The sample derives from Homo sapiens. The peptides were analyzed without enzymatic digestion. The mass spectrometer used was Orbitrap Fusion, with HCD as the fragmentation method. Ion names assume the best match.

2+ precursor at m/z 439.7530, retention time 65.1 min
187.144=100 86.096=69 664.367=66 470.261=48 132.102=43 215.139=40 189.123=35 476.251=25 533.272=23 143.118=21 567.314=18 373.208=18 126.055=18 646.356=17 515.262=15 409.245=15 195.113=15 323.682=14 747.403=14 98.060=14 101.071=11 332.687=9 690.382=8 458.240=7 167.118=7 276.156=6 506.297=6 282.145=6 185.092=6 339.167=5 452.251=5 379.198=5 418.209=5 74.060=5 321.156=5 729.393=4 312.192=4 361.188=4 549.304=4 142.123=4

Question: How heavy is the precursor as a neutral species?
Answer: The neutral mass is 877.491 Da, from (m/z − 1.00728) × 2.

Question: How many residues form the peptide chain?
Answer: A total of 9 residues.

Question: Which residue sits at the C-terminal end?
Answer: Residue: leucine or isoleucine (L/I).

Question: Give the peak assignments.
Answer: 132.102 [y1 +L], 189.123 [y2 +G], 276.156 [y3 +S], 373.208 [y4 +P], 470.261 [y5 +P], 567.314 [y6 +P], 664.367 [y7 +P], 215.139 [b2 +TL], 312.192 [b3 +P], 409.245 [b4 +P], 506.297 [b5 +P], 690.382 [b7 +PS], 747.403 [b8 +G], 452.251 [y5-H2O], 549.304 [y6-H2O], 646.356 [y7-H2O], 729.393 [b8-H2O], 74.060 [a1], 187.144 [a2], 167.118 [internal PP-CO], 185.092 [internal PS], 195.113 [internal PP], 282.145 [internal PPS], 339.167 [internal PPSG], 379.198 [internal PPPS], 476.251 [internal PPPPS], 533.272 [internal PPPPSG], 86.096 [immonium L/I]

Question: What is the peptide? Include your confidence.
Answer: TLPPPPSGL (0.99)